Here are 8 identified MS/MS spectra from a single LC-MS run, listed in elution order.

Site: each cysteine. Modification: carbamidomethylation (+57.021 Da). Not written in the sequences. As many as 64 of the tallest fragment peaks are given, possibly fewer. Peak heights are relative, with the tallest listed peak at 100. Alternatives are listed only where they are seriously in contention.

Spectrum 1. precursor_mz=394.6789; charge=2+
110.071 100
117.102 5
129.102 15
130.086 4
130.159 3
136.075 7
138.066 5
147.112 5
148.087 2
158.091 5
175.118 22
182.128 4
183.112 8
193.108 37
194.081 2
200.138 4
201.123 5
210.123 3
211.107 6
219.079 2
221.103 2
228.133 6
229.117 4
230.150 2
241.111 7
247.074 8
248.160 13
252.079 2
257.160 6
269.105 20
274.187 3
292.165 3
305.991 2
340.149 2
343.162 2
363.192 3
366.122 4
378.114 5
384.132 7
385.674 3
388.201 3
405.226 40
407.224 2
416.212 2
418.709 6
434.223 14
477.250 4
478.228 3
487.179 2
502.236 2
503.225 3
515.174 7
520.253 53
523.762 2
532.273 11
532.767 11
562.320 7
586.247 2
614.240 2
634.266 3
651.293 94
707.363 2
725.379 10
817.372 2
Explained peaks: 110.07 is immonium H, 158.09 is y1-NH3, 175.12 is y1, 219.08 is internal MD-CO, 241.11 is a2, 247.07 is internal MD, 257.16 is y2-NH3, 269.11 is b2, 274.19 is y2, 366.12 is b3-H2O, 378.11 is internal MDM, 384.13 is b3, 385.67 is p-H2O²⁺, 388.20 is y3-NH3, 405.23 is y3, 487.18 is a4, 503.23 is y4-NH3, 515.17 is b4, 520.25 is y4, 586.25 is a5, 614.24 is b5, 634.27 is y5-NH3, 651.29 is y5
Putative peptide: HMDMVR (confidence 99%)
Protein: 5-formyltetrahydrofolate cyclo-ligase (MTHFS, P49914); Residues: 89-94; Stretches of unproven order: none

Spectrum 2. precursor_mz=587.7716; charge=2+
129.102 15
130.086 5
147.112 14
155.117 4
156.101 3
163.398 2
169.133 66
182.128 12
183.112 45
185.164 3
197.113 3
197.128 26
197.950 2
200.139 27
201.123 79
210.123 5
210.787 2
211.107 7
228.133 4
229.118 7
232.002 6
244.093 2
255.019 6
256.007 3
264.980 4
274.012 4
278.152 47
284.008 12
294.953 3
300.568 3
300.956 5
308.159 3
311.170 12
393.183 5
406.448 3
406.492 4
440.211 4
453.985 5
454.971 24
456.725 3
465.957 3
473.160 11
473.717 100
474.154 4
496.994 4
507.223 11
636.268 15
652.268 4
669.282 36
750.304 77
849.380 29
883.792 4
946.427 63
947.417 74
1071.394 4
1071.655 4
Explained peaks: 129.10 is y1-H2O, 130.09 is y1-NH3, 147.11 is y1, 169.13 is internal VP-CO, 197.13 is internal VP, 201.12 is a2, 211.11 is b2-H2O, 229.12 is b2, 244.09 is internal NE, 278.15 is y2, 308.16 is b3-H2O, 311.17 is internal PVN, 393.18 is y3, 440.21 is internal PVNE, 473.16 is internal NEND, 473.72 is y8²⁺, 507.22 is y4, 636.27 is y5, 669.28 is internal PVNEND, 750.30 is y6, 849.38 is y7, 946.43 is y8
Putative peptide: Q[Deamidated]VPVNENDMK (confidence 95%)
Protein: 5-formyltetrahydrofolate cyclo-ligase (MTHFS, P49914); Residues: 182-191; Stretches of unproven order: Q1-V2

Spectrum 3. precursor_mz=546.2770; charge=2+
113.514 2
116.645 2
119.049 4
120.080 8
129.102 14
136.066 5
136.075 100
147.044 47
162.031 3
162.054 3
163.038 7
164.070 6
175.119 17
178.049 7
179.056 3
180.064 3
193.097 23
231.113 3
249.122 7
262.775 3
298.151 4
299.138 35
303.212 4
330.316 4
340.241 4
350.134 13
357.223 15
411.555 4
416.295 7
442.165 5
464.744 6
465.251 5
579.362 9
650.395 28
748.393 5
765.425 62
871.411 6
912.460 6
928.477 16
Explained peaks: 136.08 is immonium Y, 175.12 is y1, 299.14 is a2, 303.21 is y2, 350.13 is internal YDA, 416.30 is y3, 442.17 is b3, 464.74 is y7²⁺, 579.36 is y4, 650.40 is y5, 748.39 is y6-NH3, 765.43 is y6, 928.48 is y7
Putative peptide: YYDAYLKR (confidence 99%)
Protein: 5-formyltetrahydrofolate cyclo-ligase (MTHFS, P49914); Residues: 152-159; Stretches of unproven order: none

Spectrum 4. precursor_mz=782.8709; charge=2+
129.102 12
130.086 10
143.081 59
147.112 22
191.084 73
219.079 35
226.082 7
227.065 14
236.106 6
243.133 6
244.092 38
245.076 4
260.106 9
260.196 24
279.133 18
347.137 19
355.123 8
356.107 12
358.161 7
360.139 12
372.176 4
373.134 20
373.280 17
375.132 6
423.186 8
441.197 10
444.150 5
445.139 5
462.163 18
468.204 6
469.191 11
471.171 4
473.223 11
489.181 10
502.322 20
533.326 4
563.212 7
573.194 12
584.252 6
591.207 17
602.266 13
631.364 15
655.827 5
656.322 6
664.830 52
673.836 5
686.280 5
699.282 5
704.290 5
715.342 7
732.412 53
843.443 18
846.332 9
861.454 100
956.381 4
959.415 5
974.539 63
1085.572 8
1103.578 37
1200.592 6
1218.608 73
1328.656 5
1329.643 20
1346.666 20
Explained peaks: 129.10 is y1-H2O, 130.09 is y1-NH3, 147.11 is y1, 191.08 is a2, 219.08 is b2, 227.07 is internal DE-H2O, 243.13 is internal EI, 244.09 is internal QD, 245.08 is internal DE, 260.11 is internal MQ, 260.20 is y2, 347.14 is b3, 355.12 is internal QDE-H2O, 358.16 is internal DEI, 360.14 is internal ETE, 372.18 is internal EIE, 373.13 is internal QDE, 373.28 is y3, 375.13 is internal MQD, 444.15 is b4-H2O, 445.14 is b4-NH3, 462.16 is b4, 473.22 is internal EIET, 489.18 is internal ETEE, 502.32 is y4, 563.21 is a5, 573.19 is b5-H2O, 591.21 is b5, 631.36 is y5, 664.83 is y11-H2O²⁺, 673.84 is y11²⁺, 686.28 is b6-H2O, 704.29 is b6, 732.41 is y6, 843.44 is y7-H2O, 861.45 is y7, 974.54 is y8, 1085.57 is y9-H2O, 1103.58 is y9, 1200.59 is y10-H2O, 1218.61 is y10, 1328.66 is y11-H2O, 1329.64 is y11-NH3, 1346.67 is y11
Putative peptide: SMQDEIETEEIIK (confidence 99%)
Protein: 5-formyltetrahydrofolate cyclo-ligase (MTHFS, P49914); Residues: 57-69; Stretches of unproven order: S1-M2

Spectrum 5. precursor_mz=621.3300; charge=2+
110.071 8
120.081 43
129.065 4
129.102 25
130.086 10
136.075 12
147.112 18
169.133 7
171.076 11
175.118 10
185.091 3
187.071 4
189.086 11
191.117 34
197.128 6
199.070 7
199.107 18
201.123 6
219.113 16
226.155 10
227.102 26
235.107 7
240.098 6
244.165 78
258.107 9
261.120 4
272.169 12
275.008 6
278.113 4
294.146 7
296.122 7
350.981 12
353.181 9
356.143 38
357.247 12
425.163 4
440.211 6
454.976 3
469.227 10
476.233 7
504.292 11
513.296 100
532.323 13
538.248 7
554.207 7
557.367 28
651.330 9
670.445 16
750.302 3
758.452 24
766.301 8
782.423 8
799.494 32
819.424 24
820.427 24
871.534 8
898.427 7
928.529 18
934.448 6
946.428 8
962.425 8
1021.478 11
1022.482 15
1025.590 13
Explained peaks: 129.10 is y1-H2O, 130.09 is y1-NH3, 147.11 is y1, 189.09 is a2, 199.07 is b2-H2O, 226.16 is y2-H2O, 244.17 is y2, 296.12 is b3-H2O, 356.14 is internal PEE, 357.25 is y3, 425.16 is b4-H2O, 469.23 is internal PEEI, 504.29 is y9-H2O²⁺, 513.30 is y9²⁺, 554.21 is b5-H2O, 557.37 is y5, 670.45 is y6, 799.49 is y7, 928.53 is y8, 1025.59 is y9
Putative peptide: ESPEEISLLPK (confidence 99%)
Protein: 5-formyltetrahydrofolate cyclo-ligase (MTHFS, P49914); Residues: 96-106; Stretches of unproven order: E1-S2, S7-L8

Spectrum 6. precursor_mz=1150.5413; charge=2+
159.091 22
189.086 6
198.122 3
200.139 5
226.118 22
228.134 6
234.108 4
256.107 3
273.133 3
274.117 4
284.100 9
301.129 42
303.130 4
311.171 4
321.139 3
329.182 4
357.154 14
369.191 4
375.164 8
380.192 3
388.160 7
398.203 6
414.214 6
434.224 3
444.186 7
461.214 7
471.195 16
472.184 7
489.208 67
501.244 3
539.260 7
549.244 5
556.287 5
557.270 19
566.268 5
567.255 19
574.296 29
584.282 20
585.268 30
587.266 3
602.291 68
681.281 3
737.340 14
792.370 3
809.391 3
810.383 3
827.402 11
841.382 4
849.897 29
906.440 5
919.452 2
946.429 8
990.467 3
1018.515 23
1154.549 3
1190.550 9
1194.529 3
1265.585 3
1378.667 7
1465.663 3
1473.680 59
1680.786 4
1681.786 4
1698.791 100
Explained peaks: 159.09 is immonium W, 189.09 is b2, 198.12 is internal PQ-CO, 200.14 is internal NI-CO, 226.12 is internal PQ, 228.13 is internal NI, 234.11 is y3, 256.11 is internal SW-H2O, 273.13 is internal WN-CO, 274.12 is internal SW, 301.13 is internal WN, 303.13 is y4-H2O, 321.14 is y4, 357.15 is b3-H2O, 375.16 is b3, 380.19 is internal PQPG, 388.16 is internal SWN, 414.21 is internal WNI, 434.22 is y5, 461.21 is a4, 471.20 is b4-H2O, 472.18 is b4-NH3, 489.21 is b4, 501.24 is internal SWNI, 574.30 is a5, 584.28 is b5-H2O, 585.27 is b5-NH3, 587.27 is y12-NH3²⁺, 602.29 is b5, 737.34 is y15²⁺, 792.37 is y16-H2O²⁺, 809.39 is b7-H2O, 810.38 is b7-NH3, 827.40 is b7, 841.38 is y17-NH3²⁺, 849.90 is y17²⁺, 906.44 is y18²⁺, 919.45 is y9, 990.47 is b18²⁺, 1018.52 is y10, 1190.55 is y12, 1473.68 is y15, 1680.79 is y17-H2O, 1681.79 is y17-H2O iso1, 1698.79 is y17
Putative peptide: TSWNIPQPGEGDVREEALSTGG (confidence 99%)
Protein: 5-formyltetrahydrofolate cyclo-ligase (MTHFS, P49914); Residues: 107-128; Stretches of unproven order: T1-S2, P6-Q7, P8-E10, G11-D12, R14-A17, T20-G22

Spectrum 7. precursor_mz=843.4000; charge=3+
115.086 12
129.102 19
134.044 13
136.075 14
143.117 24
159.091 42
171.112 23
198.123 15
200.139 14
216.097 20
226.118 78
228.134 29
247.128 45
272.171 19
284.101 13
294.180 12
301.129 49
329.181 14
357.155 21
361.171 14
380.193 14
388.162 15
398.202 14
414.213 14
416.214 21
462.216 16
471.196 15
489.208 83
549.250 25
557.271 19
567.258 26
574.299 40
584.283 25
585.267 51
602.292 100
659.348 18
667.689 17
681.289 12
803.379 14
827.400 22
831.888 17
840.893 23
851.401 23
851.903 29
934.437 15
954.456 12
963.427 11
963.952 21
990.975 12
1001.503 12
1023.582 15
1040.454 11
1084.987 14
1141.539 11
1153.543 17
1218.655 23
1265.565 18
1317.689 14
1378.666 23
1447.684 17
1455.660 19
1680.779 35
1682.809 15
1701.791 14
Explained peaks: 134.04 is y1, 159.09 is immonium W, 216.10 is internal TGG, 228.13 is internal GGL, 247.13 is y2, 329.18 is internal TGGL, 357.16 is b3-H2O, 361.17 is y4, 380.19 is internal PQPG, 388.16 is internal SWN, 414.21 is internal WNI, 462.22 is y5, 471.20 is b4-H2O, 489.21 is b4, 549.25 is y6, 574.30 is a5, 584.28 is b5-H2O, 585.27 is b5-NH3, 602.29 is b5, 827.40 is b7, 851.40 is y17²⁺, 851.90 is y17²⁺ iso1, 963.95 is y19²⁺, 1141.54 is b22²⁺, 1701.79 is y17
Putative peptide: TSWNIPQPGEGDVREEALSTGGLD (confidence 90%)
Protein: 5-formyltetrahydrofolate cyclo-ligase (MTHFS, P49914); Residues: 107-130; Stretches of unproven order: T1-N4, P6-Q7, P8-L18

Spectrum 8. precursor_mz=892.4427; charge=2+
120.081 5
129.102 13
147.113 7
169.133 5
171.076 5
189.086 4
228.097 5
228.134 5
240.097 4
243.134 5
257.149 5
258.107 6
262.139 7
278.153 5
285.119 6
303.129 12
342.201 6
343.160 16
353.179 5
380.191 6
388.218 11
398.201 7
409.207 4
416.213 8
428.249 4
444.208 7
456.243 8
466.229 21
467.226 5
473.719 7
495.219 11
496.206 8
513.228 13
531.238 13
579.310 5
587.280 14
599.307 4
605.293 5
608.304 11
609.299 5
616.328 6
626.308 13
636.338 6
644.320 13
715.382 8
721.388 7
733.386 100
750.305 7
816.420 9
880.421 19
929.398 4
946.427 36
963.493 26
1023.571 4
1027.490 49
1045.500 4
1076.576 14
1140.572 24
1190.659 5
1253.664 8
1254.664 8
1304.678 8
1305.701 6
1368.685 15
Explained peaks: 120.08 is immonium F, 129.10 is y1-H2O, 147.11 is y1, 171.08 is b2-H2O, 189.09 is b2, 228.10 is b3-H2O, 228.13 is internal GGL, 262.14 is y2, 285.12 is b4-H2O, 303.13 is b4, 342.20 is internal LDL, 343.16 is internal GGLD, 388.22 is a5, 398.20 is b5-H2O, 409.21 is y3, 416.21 is b5, 466.23 is y4, 513.23 is b6-H2O, 531.24 is b6, 579.31 is y5, 587.28 is internal PGLGFD, 616.33 is a7, 626.31 is b7-H2O, 636.34 is y6, 644.32 is b7, 715.38 is y7-H2O, 733.39 is y7, 816.42 is y8-CH4SO, 880.42 is y8, 963.49 is y9-CH4SO, 1027.49 is y9, 1076.58 is y10-CH4SO, 1140.57 is y10, 1253.66 is y11, 1254.66 is b13-CH4SO, 1304.68 is y12-CH4SO, 1368.69 is y12
Putative peptide: STGGLDLIFM[Oxidation]PGLGFDK (confidence 99%)
Protein: 5-formyltetrahydrofolate cyclo-ligase (MTHFS, P49914); Residues: 125-141; Stretches of unproven order: S1-T2

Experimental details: Sample source (organism): Homo sapiens. For these spectra the fragmentation method was HCD.